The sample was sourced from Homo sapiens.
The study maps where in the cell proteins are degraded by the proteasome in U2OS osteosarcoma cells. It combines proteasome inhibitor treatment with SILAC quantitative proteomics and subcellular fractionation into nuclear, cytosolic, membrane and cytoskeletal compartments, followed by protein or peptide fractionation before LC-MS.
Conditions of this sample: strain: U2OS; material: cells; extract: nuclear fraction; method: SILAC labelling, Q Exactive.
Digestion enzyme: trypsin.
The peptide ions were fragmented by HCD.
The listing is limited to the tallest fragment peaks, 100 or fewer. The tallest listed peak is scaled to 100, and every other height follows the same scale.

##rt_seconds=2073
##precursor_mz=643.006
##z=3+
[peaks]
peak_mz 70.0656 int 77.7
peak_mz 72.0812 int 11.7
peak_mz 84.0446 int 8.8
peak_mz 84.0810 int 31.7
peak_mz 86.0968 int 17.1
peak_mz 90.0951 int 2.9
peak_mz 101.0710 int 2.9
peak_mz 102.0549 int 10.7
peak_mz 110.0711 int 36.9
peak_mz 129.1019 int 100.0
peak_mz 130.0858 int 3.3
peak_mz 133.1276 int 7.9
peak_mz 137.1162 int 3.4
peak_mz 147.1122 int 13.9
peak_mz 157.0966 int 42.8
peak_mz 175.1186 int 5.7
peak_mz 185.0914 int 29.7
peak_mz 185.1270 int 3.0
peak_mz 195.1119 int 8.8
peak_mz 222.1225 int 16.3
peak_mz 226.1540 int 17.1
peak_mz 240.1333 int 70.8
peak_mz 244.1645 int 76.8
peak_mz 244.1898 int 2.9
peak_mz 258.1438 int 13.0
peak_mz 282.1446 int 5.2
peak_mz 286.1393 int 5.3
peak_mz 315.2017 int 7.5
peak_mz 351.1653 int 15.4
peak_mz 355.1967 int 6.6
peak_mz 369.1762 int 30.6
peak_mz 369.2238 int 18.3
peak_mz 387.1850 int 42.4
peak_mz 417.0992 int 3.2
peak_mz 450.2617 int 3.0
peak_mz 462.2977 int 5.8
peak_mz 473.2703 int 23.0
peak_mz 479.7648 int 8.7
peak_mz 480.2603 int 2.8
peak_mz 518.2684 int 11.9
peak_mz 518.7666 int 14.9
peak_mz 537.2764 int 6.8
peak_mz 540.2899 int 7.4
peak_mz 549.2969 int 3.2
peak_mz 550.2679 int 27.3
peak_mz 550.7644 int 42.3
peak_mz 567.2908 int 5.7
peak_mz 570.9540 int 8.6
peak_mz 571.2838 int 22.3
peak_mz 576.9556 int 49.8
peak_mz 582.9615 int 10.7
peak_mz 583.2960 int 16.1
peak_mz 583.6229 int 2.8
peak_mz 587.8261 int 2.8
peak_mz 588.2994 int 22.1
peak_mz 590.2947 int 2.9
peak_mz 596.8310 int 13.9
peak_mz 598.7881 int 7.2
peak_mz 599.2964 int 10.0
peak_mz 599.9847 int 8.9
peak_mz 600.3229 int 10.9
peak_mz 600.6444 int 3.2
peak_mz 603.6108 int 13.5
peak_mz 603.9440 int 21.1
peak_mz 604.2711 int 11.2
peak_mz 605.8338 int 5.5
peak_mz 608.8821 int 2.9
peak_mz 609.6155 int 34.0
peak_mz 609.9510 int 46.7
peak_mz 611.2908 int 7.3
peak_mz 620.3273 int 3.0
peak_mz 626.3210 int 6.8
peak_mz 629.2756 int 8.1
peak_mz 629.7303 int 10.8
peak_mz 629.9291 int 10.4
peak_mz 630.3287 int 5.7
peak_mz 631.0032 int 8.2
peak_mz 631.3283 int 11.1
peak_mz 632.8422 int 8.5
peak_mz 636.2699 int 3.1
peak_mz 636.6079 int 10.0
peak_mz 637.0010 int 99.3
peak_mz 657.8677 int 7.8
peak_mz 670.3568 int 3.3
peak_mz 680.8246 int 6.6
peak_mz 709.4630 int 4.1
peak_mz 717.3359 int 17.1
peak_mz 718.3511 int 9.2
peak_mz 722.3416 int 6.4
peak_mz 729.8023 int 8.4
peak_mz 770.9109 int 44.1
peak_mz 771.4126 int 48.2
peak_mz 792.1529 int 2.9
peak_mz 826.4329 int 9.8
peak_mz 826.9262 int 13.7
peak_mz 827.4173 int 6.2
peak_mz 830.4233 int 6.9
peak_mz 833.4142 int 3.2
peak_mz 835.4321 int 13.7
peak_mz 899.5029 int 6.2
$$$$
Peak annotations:
147.1122	y1
244.1645	y2
315.2017	y3
473.2703	y5
588.2994	y6
717.3359	y7
830.4233	y8
479.7648	y9^2+
537.2764	y10^2+
657.8677	y12^2+
770.9109	y14^2+
835.4321	y15^2+
258.1438	b2
387.1850	b3
549.2969	b9^2+
605.8338	b10^2+
670.3568	b11^2+
129.1019	y1-18
130.0858	y1-17
226.1540	y2-18
286.1393	y6-17^2+
826.4329	y15-18^2+
826.9262	y15-17^2+
240.1333	b2-18
369.1762	b3-18
185.0914	b3-18^2+
540.2899	b9-18^2+
596.8310	b10-18^2+
833.4142	b15-18^2+
102.0549	a1
637.0010	prec-18^3+
355.1967	internal KEP
70.0656	imm(P)
84.0446	imm(E-18)
84.0810	imm(K-17)
86.0968	imm(L/I)
771.4126	y14^2+ M+1
Peptide: EKEPEKLDKLEN[+0.9840]SAAPK 0.99
Modifications: deamidation on N12; Calculated monoisotopic mass: 1925.9946 Da; Share of listed intensity explained: 56%; Species: Homo sapiens; Stretches of unproven order: E1-K2, P4-E5, K6-L7, S13-A14